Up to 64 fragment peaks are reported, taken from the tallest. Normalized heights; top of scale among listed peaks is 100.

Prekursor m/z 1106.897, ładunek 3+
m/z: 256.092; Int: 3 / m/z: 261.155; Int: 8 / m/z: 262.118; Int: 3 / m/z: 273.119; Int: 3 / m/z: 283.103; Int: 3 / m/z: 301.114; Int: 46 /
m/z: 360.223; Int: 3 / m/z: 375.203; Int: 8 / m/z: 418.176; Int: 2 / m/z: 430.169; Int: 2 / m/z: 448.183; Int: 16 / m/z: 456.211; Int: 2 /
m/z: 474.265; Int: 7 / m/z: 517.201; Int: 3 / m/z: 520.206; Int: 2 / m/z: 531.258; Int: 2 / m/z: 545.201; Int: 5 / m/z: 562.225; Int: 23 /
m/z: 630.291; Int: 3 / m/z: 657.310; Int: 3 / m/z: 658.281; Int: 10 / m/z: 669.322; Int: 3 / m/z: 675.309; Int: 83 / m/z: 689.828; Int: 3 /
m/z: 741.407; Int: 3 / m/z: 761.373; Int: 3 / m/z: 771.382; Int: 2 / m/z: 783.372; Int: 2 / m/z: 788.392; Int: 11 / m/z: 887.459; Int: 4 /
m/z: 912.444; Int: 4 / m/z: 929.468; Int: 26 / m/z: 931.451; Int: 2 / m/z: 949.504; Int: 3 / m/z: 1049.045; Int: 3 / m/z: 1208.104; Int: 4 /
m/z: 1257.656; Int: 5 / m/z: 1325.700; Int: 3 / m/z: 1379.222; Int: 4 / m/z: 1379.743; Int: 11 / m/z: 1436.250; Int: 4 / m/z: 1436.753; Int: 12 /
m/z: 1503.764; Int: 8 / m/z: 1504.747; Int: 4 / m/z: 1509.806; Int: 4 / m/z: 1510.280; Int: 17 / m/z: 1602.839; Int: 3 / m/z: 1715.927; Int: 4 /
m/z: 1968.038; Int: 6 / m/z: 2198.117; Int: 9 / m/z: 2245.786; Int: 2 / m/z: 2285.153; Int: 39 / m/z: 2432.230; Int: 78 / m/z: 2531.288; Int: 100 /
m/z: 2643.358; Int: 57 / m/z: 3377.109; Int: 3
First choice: D(cam)QFNLIVFSTEATQWRPSLVPASAENVNK
Assignment confidence: 50%
Competing matches: (cam)-DQFNLIVFSTEATQWRPSLVPASAENVNK (confidence 15%)
These differ only in where the modification sits.
Explained peaks for the leading candidate: y2 261.155; y3 360.223; y4 474.265; y7 761.373; y9 929.468; y13 1325.700; y14 2+ 741.407; y18 1968.038; y19 2+ 1049.045; y20 2198.117; y21 2285.153; y22 2432.230; y23 2531.288; y25 2+ 1379.222; y26 2+ 1436.250; b2 301.114; b3 448.183; b4 562.225; b5 675.309; b6 788.392; b7 887.459; y9-NH3 912.444; y22-NH3 2+ 1208.104; b2-H2O 283.103; b3-H2O 430.169; b4-NH3 545.201; b5-NH3 658.281; a2 273.119; internal-FN 262.118; internal-FNL 375.203; internal-PASAE 456.211; y26 2+ isotope 1436.753

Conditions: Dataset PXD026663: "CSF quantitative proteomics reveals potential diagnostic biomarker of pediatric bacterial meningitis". The sample comes from Homo sapiens. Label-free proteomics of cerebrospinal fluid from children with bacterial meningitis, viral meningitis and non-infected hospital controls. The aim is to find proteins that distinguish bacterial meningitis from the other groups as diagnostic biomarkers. The sample: material: cerebrospinal fluid. For digestion, trypsin was used. Tandem mass spectra were obtained on Q Exactive. Multiply charged fragments may be listed at their singly charged m/z, since the data were charge-deconvoluted.